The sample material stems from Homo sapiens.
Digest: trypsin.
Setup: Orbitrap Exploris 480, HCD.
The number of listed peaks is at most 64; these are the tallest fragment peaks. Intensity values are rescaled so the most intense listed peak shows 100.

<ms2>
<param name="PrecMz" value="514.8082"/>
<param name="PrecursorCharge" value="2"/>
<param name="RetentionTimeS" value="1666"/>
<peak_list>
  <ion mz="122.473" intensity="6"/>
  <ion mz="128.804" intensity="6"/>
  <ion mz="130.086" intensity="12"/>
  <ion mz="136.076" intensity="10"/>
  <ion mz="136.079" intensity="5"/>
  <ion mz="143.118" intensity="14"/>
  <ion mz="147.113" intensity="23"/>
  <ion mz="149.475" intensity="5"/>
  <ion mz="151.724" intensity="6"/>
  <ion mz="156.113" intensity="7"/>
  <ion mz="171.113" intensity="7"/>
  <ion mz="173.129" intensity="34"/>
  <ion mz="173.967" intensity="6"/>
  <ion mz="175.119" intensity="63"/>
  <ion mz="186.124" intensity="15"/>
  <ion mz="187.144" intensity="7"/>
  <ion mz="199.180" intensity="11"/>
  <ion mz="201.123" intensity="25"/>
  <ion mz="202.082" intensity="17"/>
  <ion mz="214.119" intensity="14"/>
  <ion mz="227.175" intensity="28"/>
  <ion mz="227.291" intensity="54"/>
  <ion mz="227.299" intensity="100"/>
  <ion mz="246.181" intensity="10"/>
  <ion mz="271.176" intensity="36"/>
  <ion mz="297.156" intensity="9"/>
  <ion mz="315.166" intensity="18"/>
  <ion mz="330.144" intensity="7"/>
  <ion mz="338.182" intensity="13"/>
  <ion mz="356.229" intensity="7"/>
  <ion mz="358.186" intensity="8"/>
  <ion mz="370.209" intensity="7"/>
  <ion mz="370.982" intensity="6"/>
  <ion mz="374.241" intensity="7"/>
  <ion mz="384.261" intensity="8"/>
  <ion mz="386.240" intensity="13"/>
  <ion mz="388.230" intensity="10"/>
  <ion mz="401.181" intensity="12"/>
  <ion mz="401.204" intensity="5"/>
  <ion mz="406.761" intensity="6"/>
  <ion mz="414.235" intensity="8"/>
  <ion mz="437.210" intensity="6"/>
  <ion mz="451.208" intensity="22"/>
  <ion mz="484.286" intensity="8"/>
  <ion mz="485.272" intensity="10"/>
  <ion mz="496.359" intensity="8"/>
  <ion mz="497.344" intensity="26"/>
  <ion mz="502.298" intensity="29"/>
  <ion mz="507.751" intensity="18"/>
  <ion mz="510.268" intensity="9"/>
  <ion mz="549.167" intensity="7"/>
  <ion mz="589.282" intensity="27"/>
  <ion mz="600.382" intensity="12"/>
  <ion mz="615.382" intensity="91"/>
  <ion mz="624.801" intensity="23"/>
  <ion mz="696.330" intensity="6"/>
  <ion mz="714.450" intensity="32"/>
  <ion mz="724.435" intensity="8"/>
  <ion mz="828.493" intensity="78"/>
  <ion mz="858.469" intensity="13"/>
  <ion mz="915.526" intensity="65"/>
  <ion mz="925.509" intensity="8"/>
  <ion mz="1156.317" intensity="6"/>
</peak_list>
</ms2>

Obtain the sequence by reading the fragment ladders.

The precursor at m/z 514.8082, charge 2+, has a neutral mass of 1027.602 Da.

y series (read from the C-terminus; start 19.018, water plus a proton):
y1 147.113: +128.095 = K
y2 246.181: +99.068 = V
y3 374.241: +128.060 = Q
y4 502.298: +128.057 = Q
y5 615.382: +113.084 = L/I
y6 714.450: +99.068 = V
y7 828.493: +114.043 = N
y8 915.526: +87.033 = S
Last y ion to MH+: 113.08 = L/I

b ions in order from the N-terminus, measured from a proton (1.007):
b2 201.123: +200.116 = a gap (could be L/I + S, or T + V, in either order)
b3 315.166: +114.043 = N
b4 414.235: +99.069 = V

Matched to LSNVLQQVK, 1027.603 Da calc. The steps do not tell L from I, so the letters chosen there are not shown by the ladders.

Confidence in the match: 99%
Fragment matches: 130.086: y1-NH3; 147.113: y1; 173.129: a2; 201.123: b2; 246.181: y2; 297.156: b3-H2O; 315.166: b3; 356.229: y3-H2O; 370.209: internal-LQQ; 374.241: y3; 386.240: a4; 414.235: b4; 484.286: y4-H2O; 485.272: y4-NH3; 502.298: y4; 615.382: y5; 714.450: y6; 828.493: y7; 915.526: y8